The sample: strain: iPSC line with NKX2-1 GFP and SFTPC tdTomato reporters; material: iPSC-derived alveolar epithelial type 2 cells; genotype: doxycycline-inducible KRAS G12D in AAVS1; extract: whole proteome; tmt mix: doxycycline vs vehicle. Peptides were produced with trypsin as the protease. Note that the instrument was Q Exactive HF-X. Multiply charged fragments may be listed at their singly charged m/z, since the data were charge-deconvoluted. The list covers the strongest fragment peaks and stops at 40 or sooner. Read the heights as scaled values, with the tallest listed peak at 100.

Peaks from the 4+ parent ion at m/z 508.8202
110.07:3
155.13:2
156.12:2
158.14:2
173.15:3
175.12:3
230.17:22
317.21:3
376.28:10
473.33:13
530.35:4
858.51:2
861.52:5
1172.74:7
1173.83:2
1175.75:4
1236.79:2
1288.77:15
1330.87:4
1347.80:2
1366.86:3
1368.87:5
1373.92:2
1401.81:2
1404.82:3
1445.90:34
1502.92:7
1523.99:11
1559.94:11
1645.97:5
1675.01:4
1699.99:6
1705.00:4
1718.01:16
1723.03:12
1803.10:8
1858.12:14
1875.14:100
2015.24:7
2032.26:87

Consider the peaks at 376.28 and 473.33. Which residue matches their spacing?
The step is 97.05; proline (P) has residue mass 97.05 and matches it.

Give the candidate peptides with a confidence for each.
- [TMT6plex]-SGK[TMT6plex]K[TMT6plex]LEDNPK[TMT6plex] (firm, 99%)

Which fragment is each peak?
y1 = 376.28, y2 = 473.33, b1 = 317.21, b6 = 1330.87, b7 = 1445.90, b8 = 1559.94, parent = 2032.26, cleaved tag = 230.17

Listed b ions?
b1, b6, b7 and b8.

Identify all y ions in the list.
y1 and y2.

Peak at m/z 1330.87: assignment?
Peak at m/z 1330.87, assigned b6: the first 6 residues (SGKKLE), charge 1+.

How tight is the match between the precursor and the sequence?
The mass error is +0.8 ppm, as the calculated m/z is 508.8198.